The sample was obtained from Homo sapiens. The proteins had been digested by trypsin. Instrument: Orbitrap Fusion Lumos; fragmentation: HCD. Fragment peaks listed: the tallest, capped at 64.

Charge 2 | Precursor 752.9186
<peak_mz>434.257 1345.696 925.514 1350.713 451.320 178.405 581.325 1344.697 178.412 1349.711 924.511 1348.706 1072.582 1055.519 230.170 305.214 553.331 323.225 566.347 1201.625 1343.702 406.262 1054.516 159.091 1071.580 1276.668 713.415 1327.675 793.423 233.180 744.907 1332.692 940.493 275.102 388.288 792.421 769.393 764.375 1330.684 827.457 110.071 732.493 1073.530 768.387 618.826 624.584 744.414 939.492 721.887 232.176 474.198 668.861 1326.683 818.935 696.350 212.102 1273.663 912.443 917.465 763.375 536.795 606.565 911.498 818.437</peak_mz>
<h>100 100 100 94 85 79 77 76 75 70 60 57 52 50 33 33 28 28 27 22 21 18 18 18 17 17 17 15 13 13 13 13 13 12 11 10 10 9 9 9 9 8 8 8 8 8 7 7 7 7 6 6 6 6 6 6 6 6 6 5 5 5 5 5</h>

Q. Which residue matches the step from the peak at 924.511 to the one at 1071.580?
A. It works out to 147.069, which fits phenylalanine (F) (residue mass 147.068).

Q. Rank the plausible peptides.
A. (tmtpro)-EFPNFDK(tmtpro)
Certainty: very strong, 99%

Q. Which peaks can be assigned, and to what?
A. 305.214: tag ion, 406.262: a1, 434.257: b1, 451.320: y1, 474.198: internal-PNFD, 553.331: a2, 566.347: y2, 581.325: b2, 713.415: y3, 792.421: b4, 827.457: y4, 911.498: a5, 924.511: y5, 939.492: b5, 1054.516: b6, 1071.580: y6

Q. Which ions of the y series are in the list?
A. y1, y2, y3, y4, y5 and y6.

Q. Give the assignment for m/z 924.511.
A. At m/z 924.511 the ion is y5, which denotes the last 5 residues (PNFDK), charge 1+.

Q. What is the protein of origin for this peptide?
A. SWI/SNF-related matrix-associated actin-dependent regulator of chromatin subfamily A containing DEAD/H box 1 (SMARCAD1, Q9H4L7), residues 262 to 268.

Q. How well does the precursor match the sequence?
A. The theoretical m/z is 752.9182, which gives an error of +0.5 ppm.